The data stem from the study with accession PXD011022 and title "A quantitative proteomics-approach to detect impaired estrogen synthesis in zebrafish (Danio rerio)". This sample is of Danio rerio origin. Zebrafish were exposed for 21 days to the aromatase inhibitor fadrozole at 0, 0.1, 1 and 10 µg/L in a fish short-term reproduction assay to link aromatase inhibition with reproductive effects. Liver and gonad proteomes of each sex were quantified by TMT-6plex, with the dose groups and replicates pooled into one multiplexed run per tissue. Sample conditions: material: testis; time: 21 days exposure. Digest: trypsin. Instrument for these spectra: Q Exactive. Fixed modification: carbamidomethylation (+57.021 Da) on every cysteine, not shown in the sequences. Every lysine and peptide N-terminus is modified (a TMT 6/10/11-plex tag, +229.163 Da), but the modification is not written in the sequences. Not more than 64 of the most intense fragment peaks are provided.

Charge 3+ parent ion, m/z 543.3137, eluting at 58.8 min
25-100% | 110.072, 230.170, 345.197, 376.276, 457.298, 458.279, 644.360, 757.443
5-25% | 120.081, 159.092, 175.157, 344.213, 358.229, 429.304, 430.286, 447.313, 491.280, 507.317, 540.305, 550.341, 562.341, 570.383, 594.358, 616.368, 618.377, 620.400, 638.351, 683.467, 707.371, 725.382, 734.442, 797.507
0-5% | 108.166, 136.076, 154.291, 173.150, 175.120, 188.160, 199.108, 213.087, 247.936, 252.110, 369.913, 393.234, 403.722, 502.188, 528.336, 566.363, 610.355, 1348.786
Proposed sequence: DIWIHNIMK (99%)
Chemical formula: C70[13C]8H124N16[15N]2O17S
Precursor error: -7.9 ppm
Cleavages seen: 8 of 8
Protein: Tudor domain-containing protein 7A (tdrd7a, A6NAF9)
Precursor neutral mass: 1626.919 Da
Peak labels: 110.072 Imm-H, 159.092 Imm-W, 230.170 intact tag, 252.110 internal HN, 345.197 b1, 376.276 y1, 430.286 a2, 458.279 b2, 507.317 y2, 616.368 a3, 620.400 y3, 644.360 b3, 734.442 y4, 757.443 b4